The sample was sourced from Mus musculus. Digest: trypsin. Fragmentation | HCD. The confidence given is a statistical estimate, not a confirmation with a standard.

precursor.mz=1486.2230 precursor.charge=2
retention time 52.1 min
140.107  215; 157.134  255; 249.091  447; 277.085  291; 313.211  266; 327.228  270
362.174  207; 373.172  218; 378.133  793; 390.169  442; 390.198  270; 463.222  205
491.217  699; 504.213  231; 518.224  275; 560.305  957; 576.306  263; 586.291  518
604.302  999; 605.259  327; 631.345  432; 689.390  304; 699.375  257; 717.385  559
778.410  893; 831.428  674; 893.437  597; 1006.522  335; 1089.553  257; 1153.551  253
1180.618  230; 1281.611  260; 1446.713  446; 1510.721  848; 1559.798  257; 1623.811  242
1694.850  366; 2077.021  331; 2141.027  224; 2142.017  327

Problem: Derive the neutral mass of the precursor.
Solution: 2970.431 Da = 2 × (m/z − 1.00728).

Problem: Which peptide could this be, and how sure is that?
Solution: LLTM(ox)EINPDYAAITQQM(ox)LDFAGLQDK
Estimated probability: 0.99

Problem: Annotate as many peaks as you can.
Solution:
249.091  int TM(ox)
277.085  int M(ox)E
362.174  int LTM(ox)
373.172  y3-NH3
378.133  int TM(ox)E
390.169  int M(ox)EI
390.198  y3
491.217  int LTM(ox)E
504.213  int M(ox)EIN
518.224  int PDYAA
560.305  y5
576.306  a5
586.291  b5-H2O
604.302  b5
631.345  y6
689.390  a6
699.375  b6-H2O
717.385  b6
778.410  y7
831.428  b7
893.437  y8
1006.522  y9
1089.553  y10-CH4SO
1153.551  y10
1281.611  y11
1510.721  y13
1559.798  y14-CH4SO
1623.811  y14
1694.850  y15
2077.021  y19-CH4SO
2141.027  y19
2142.017  y19 iso1

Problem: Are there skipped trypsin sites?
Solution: The peptide contains none.

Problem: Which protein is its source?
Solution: Catechol O-methyltransferase (Comt, O88587), residues 129 to 154.

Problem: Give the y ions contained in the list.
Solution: y3, y5, y6, y7, y8, y9, y10, y11, y13, y14, y15 and y19.